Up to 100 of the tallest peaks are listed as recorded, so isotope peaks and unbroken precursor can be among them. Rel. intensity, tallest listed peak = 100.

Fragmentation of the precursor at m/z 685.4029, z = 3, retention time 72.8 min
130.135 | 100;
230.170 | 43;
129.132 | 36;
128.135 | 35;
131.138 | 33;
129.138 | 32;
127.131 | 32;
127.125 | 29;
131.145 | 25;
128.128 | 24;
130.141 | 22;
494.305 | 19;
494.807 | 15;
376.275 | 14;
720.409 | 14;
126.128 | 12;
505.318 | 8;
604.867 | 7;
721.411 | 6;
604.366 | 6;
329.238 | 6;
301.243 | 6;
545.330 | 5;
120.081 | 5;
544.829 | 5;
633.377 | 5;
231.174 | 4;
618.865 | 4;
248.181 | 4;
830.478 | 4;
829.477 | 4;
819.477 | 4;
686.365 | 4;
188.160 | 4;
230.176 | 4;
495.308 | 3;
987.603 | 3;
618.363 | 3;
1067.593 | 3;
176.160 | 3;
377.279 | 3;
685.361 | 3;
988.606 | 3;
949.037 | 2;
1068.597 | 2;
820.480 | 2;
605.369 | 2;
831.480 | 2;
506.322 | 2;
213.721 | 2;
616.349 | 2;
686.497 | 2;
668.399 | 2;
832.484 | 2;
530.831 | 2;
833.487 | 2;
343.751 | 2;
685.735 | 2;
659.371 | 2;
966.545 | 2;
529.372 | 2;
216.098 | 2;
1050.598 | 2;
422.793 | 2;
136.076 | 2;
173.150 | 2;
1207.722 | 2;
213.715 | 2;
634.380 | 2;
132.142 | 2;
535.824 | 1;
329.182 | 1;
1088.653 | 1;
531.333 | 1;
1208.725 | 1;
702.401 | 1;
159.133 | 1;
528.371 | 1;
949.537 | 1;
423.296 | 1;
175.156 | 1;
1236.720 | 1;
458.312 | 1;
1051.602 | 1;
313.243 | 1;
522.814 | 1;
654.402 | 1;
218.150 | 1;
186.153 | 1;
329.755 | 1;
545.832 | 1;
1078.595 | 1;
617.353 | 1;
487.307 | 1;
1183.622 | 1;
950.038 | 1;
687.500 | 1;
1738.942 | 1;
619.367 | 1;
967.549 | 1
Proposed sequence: (tmt)-VK(tmt)WDTFVSQEK(tmt)
Estimated probability: 0.99
Monoisotopic mass: 2053.1817 Da; Precursor error: +2.5 ppm; Intensity explained: 85%; Cleavages seen: 9 of 10; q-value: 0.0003; Protein match: Adenylate kinase isoenzyme 5 (Ak5, Q920P5); Position in protein: 54-64; Protein's organism: Mus musculus; Residues the ladder does not order: W3-D4
Peak assignments:
| m/z | ion |
|---|---|
| 130.14 | reporter ion |
| 230.17 | whole tag |
| 129.13 | reporter ion |
| 128.14 | reporter ion |
| 131.14 | reporter ion |
| 129.14 | reporter ion |
| 127.13 | reporter ion |
| 127.13 | reporter ion |
| 131.15 | reporter ion |
| 128.13 | reporter ion |
| 130.14 | reporter ion |
| 494.31 | b4^2+ |
| 494.81 | b4^2+ isotope |
| 376.28 | y1 |
| 720.41 | y4 |
| 126.13 | reporter ion |
| 505.32 | y2 |
| 721.41 | y4 isotope |
| 329.24 | b1 |
| 301.24 | a1 |
| 545.33 | b5^2+ isotope |
| 120.08 | Imm-F |
| 544.83 | b5^2+ |
| 633.38 | y3 |
| 231.17 | whole tag isotope |
| 618.87 | b6^2+ isotope |
| 819.48 | y5 |
| 495.31 | b4^2+ 2nd isotope |
| 987.60 | b4 |
| 618.36 | b6^2+ |
| 1067.59 | y7 |
| 377.28 | y1 isotope |
| 988.61 | b4 isotope |
| 1068.60 | y7 isotope |
| 820.48 | y5 isotope |
| 506.32 | y2 isotope |
| 616.35 | y3-NH3 |
| 343.75 | b2^2+ |
| 659.37 | int K(tmt)WD |
| 966.55 | y6 |
| 216.10 | int SQ |
| 634.38 | y3 isotope |
| 132.14 | reporter ion isotope |
| 535.82 | b5-H2O^2+ |
| 1088.65 | b5 |
| 702.40 | y4-H2O |
| 545.83 | b5^2+ 2nd isotope |
| 617.35 | y3-NH3 isotope |
| 487.31 | y2-H2O |
| 619.37 | b6^2+ 2nd isotope |
| 967.55 | y6 isotope |

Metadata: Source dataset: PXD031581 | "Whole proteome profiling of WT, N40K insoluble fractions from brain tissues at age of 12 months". The sample derives from Mus musculus. Recorded for this sample: run type: fraction series; material: hippocampus; time: 12 months of age; extract: RIPA-insoluble fraction (8 M urea, 2% SDS); tmt mix: wild type and N40K transgenic; fraction: 29. The proteins had been digested by trypsin. The mass spectrometer used was Q Exactive HF, with HCD as the fragmentation method.